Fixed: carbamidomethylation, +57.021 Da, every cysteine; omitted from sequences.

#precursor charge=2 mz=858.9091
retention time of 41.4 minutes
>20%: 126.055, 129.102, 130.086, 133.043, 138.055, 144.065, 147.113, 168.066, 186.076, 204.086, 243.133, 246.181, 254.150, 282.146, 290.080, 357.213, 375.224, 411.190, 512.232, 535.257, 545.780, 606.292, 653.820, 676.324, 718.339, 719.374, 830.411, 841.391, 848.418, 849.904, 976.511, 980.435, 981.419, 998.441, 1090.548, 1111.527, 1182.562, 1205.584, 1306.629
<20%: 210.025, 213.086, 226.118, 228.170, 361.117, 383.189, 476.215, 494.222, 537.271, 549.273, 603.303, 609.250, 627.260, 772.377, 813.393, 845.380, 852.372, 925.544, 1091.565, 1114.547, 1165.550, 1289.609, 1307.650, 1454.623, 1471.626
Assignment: [-17.0265]-QGLETDNKELACEVK
Reliability: 99%
Modified residues: cyclisation to pyroglutamate on the N-terminus | Formula: C71H117N19O28S | Monoisotopic mass: 1715.8036 Da | Precursor mass error: +0.0 ppm | Explained intensity: 77% | Backbone bonds with an ion: 12 of 14 | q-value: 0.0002 | Protein match: Myosin-10 (MYH10, P35580) | Residues: 1227-1241 | Organism: Homo sapiens | Residues the ladder does not order: Q1-L3
Identified fragments: [(129.102, "y1-18"), (130.086, "y1-17"), (133.043, "immonium C(cam)"), (147.113, "y1"), (228.170, "y2-18"), (243.133, "internal LE"), (246.181, "y2"), (254.150, "a3"), (282.146, "b3"), (290.080, "internal CE"), (357.213, "y3-18"), (361.117, "internal ACE"), (375.224, "y3"), (383.189, "a4"), (411.190, "b4"), (494.222, "b5-18"), (512.232, "b5"), (535.257, "y4"), (537.271, "y9-17(2+)"), (545.780, "y9(2+)"), (606.292, "y5"), (609.250, "b6-18"), (627.260, "b6"), (653.820, "y11(2+)"), (718.339, "y12(2+)"), (719.374, "y6"), (830.411, "y7-18"), (848.418, "y7"), (849.904, "parent-18(2+)"), (852.372, "b8-17"), (976.511, "y8"), (980.435, "b9-18"), (981.419, "b9-17"), (998.441, "b9"), (1090.548, "y9"), (1111.527, "b10"), (1182.562, "b11"), (1205.584, "y10"), (1289.609, "y11-17"), (1306.629, "y11"), (1454.623, "b13-17"), (1471.626, "b13")]

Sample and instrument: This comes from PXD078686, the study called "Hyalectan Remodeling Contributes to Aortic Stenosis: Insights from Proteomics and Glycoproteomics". The material is from Homo sapiens. Sample details: material: aortic valve leaflet; extract: 4 M guanidine hydrochloride extract (core matrisome), deglycosylated. Peptides were generated by digestion with trypsin. Acquisition: HCD on Q Exactive HF.